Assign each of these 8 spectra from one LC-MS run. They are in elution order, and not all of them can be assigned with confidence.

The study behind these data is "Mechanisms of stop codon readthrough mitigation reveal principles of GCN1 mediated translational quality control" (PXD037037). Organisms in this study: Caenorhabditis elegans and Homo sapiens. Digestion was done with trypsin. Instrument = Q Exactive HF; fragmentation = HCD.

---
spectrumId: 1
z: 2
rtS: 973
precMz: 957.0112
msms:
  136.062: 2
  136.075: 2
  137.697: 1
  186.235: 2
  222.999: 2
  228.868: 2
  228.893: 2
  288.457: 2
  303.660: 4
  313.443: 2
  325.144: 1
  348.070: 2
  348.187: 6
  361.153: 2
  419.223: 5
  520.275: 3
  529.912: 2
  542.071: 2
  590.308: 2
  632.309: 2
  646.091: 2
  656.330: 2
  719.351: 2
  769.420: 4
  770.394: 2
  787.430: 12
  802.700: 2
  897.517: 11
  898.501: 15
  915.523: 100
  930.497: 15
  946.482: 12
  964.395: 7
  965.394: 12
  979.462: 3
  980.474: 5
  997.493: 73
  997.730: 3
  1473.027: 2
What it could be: no confident match

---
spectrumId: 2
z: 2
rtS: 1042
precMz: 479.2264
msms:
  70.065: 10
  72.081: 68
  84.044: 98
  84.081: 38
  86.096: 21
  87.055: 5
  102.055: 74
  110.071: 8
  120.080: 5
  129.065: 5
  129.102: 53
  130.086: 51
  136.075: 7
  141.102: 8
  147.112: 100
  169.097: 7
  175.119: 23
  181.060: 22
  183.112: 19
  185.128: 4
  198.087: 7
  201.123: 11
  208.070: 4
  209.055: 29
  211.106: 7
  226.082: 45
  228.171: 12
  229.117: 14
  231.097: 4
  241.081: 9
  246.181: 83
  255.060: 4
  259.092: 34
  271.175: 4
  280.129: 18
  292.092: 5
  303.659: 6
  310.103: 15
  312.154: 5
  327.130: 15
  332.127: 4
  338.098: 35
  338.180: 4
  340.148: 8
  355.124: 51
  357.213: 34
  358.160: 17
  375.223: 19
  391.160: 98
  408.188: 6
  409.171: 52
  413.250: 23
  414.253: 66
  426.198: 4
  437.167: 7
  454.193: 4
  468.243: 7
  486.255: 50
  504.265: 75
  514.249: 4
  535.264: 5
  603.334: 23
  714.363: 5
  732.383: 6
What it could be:
- E[Dehydrated]NEVEEVK, probability 85%
Peak annotations: 147.112 -> y1, 246.181 -> y2, 375.223 -> y3, 504.265 -> y4, 603.334 -> y5, 732.383 -> y6, 226.082 -> b2, 355.124 -> b3, 454.193 -> b4, 129.102 -> y1-H2O, 130.086 -> y1-NH3, 228.171 -> y2-H2O, 357.213 -> y3-H2O, 486.255 -> y4-H2O, 714.363 -> y6-H2O, 208.070 -> b2-H2O, 209.055 -> b2-NH3, 338.098 -> b3-NH3, 437.167 -> b4-NH3, 84.044 -> a1, 198.087 -> a2, 327.130 -> a3, 426.198 -> a4, 201.123 -> EV-CO internal, 211.106 -> EV-H2O internal, 229.117 -> EV internal, 231.097 -> EE-CO internal, 241.081 -> EE-H2O internal, 259.092 -> EE internal, 340.148 -> EVE-H2O internal, 358.160 -> EVE internal, 72.081 -> Imm-V, 84.081 -> Imm-K-NH3, 87.055 -> Imm-N, 102.055 -> Imm-E

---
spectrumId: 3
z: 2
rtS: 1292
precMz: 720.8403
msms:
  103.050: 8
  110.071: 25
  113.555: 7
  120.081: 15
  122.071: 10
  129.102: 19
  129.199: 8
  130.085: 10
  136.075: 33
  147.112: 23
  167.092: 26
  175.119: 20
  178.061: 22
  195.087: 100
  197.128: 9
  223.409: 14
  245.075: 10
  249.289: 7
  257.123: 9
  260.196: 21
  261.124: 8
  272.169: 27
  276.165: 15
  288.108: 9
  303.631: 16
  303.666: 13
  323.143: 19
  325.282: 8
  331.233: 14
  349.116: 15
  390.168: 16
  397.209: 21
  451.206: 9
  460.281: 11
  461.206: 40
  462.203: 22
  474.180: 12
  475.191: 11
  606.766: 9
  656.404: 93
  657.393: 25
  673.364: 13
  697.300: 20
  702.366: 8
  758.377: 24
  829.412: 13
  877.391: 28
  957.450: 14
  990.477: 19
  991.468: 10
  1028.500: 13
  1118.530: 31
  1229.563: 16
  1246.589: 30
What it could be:
- HGQQC[Carbamidomethyl]LKM[Oxidation]P[Oxidation]GPR, probability 35%
Peak annotations: 175.119 -> y1, 272.169 -> y2, 990.477 -> y8, 1118.530 -> y9, 1246.589 -> y10, 195.087 -> b2, 323.143 -> b3, 451.206 -> b4, 1229.563 -> y10-NH3, 167.092 -> a2, 110.071 -> Imm-H

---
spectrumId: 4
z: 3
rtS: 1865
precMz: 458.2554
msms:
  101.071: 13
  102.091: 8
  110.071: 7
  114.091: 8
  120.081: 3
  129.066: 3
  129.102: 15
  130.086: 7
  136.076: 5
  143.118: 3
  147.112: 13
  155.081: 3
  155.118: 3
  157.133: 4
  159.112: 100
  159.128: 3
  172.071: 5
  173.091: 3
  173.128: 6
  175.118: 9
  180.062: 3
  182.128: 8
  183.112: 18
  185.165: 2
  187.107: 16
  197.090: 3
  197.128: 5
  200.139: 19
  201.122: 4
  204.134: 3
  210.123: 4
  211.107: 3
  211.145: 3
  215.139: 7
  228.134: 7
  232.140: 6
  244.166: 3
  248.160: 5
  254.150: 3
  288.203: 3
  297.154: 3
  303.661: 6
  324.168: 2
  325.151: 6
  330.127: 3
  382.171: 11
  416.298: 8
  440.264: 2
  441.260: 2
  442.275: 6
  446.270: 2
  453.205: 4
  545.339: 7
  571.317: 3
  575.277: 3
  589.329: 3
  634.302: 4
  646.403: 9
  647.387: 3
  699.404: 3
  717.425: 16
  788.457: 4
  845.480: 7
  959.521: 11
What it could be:
- SVQVNGAATELRK, probability 99%
Peak annotations: 147.112 -> y1, 416.298 -> y3, 545.339 -> y4, 717.425 -> y6, 788.457 -> y7, 845.480 -> y8, 959.521 -> y9, 187.107 -> b2, 129.102 -> y1-H2O, 130.086 -> y1-NH3, 200.139 -> y3-NH3++, 699.404 -> y6-H2O, 297.154 -> b3-H2O, 159.112 -> a2, 129.066 -> GA internal, 155.081 -> AT-H2O internal, 172.071 -> NG internal, 173.091 -> AT internal, 228.134 -> VQ internal, 101.071 -> Imm-Q

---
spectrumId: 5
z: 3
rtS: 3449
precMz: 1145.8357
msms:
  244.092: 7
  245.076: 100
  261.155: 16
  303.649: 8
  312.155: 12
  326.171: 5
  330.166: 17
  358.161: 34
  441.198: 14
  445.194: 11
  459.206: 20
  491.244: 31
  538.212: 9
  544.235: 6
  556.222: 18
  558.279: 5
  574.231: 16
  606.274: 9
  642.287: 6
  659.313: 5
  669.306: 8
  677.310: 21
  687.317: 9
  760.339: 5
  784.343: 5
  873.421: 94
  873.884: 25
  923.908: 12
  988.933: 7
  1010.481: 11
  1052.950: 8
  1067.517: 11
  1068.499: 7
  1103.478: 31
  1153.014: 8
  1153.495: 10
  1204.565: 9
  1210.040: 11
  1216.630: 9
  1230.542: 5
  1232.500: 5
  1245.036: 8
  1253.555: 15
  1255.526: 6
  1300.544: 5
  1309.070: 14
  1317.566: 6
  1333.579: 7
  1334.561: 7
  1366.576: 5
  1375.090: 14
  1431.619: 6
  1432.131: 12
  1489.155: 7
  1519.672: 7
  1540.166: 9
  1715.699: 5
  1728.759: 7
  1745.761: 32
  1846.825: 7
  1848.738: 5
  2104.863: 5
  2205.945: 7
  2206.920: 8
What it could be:
- DELTDLDQSNVTEETPEGEEH[Carbamidomethyl]HPVADTENK, probability 45%
- DELTDLDQSNVTEETPEGEEHH[Carbamidomethyl]PVADTENK, probability 30%
Peak annotations (top candidate): 261.155 -> y2, 491.244 -> y4, 606.274 -> y5, 677.310 -> y6, 873.421 -> y8, 1010.481 -> y9, 1204.565 -> y10, 1519.672 -> y13, 760.339 -> y13++, 1745.761 -> y15, 1846.825 -> y16, 923.908 -> y16++, 1052.950 -> y18++, 2205.945 -> y19, 1103.478 -> y19++, 1153.014 -> y20++, 1210.040 -> y21++, 1253.555 -> y22++, 1317.566 -> y23++, 1375.090 -> y24++, 1431.619 -> y25++, 1489.155 -> y26++, 245.076 -> b2, 358.161 -> b3, 459.206 -> b4, 574.231 -> b5, 687.317 -> b6, 1230.542 -> b11, 1728.759 -> y15-NH3, 1245.036 -> y22-NH3++, 1309.070 -> y23-NH3++, 1366.576 -> y24-NH3++, 441.198 -> b4-H2O, 556.222 -> b5-H2O, 669.306 -> b6-H2O, 784.343 -> b7-H2O, 330.166 -> a3, 244.092 -> DQ internal, 445.194 -> TDLD internal, 1432.131 -> y25++ 13C

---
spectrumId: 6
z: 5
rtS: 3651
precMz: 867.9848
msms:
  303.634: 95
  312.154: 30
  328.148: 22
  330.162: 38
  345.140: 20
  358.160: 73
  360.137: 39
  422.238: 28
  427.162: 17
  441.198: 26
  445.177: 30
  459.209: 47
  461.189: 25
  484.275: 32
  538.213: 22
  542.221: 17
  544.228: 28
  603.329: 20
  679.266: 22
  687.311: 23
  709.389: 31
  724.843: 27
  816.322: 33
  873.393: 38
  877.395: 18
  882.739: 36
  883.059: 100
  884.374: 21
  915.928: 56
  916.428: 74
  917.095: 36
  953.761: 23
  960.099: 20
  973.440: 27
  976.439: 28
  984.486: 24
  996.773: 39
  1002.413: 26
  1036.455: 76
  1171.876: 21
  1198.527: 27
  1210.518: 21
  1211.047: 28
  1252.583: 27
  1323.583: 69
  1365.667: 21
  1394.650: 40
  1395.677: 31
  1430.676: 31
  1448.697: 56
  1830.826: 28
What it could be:
- DELTDLDQSNVTEETPEGEEHHPVADTENKEN[Deamidated]EVEEVK, probability 50%
- DELTDLDQSNVTEETPEGEEHHPVADTEN[Deamidated]KENEVEEVK, probability 5%
Peak annotations (top candidate): 603.329 -> y5, 976.439 -> y8, 1448.697 -> y12, 724.843 -> y12++, 1830.826 -> y16, 915.928 -> y16++, 1323.583 -> y23++, 882.739 -> y23+++, 916.428 -> y24+++, 358.160 -> b3, 459.209 -> b4, 687.311 -> b6, 1430.676 -> y12-H2O, 441.198 -> b4-H2O, 330.162 -> a3, 328.148 -> ETP internal, 345.140 -> TEN internal, 360.137 -> TEE internal, 461.189 -> TEET internal, 679.266 -> PEGEEH internal

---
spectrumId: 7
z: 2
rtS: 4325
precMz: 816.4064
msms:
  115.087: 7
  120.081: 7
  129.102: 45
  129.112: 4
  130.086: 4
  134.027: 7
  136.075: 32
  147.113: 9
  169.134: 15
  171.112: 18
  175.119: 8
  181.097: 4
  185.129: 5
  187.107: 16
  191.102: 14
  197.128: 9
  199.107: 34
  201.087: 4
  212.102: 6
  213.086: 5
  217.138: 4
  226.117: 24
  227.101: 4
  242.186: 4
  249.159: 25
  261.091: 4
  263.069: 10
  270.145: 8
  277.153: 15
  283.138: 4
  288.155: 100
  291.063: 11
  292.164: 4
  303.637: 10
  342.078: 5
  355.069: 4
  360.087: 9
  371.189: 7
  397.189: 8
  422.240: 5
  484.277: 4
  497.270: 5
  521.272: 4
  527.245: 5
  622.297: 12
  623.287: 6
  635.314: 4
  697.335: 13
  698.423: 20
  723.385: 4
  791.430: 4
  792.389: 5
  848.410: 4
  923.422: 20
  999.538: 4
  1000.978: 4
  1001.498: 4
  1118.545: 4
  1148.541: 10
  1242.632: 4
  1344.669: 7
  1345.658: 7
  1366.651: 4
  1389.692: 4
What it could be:
- GGK[Carboxymethyl]PEPPAMPQPVPTA, probability 35%
Peak annotations: 191.102 -> y2, 288.155 -> y3, 484.277 -> y5, 527.245 -> b5, 792.389 -> b8, 923.422 -> b9, 1148.541 -> b11, 1344.669 -> b13, 270.145 -> y3-H2O, 283.138 -> b3-H2O, 397.189 -> PPAM internal, 422.240 -> PQPV internal, 622.297 -> PPAMPQ internal, 623.287 -> PEPPAM internal

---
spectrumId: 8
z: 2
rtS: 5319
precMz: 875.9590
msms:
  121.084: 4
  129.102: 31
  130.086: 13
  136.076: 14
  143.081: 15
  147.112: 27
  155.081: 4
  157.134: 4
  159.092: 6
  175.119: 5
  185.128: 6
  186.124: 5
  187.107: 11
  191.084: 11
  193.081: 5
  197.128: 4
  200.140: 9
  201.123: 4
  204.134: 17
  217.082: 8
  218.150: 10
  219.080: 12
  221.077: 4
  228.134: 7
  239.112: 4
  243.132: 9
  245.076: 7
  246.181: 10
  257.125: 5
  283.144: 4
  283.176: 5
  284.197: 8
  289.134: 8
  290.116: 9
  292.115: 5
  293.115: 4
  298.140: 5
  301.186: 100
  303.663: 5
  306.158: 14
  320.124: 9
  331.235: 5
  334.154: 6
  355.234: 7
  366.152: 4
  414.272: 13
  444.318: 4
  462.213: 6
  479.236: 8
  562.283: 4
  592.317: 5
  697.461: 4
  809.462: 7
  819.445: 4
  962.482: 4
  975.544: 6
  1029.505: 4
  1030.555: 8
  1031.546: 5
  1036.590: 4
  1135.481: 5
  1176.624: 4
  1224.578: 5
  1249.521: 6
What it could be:
- WFQQK[Carboxymethyl]YDGIILPGK, probability 70%
Peak annotations: 147.112 -> y1, 204.134 -> y2, 301.186 -> y3, 414.272 -> y4, 697.461 -> y7, 975.544 -> y9, 334.154 -> b2, 462.213 -> b3, 1224.578 -> b9, 129.102 -> y1-H2O, 130.086 -> y1-NH3, 186.124 -> y2-H2O, 187.107 -> y2-NH3, 283.176 -> y3-H2O, 306.158 -> a2, 155.081 -> PG internal, 257.125 -> QQ internal, 284.197 -> GII internal, 136.076 -> Imm-Y, 159.092 -> Imm-W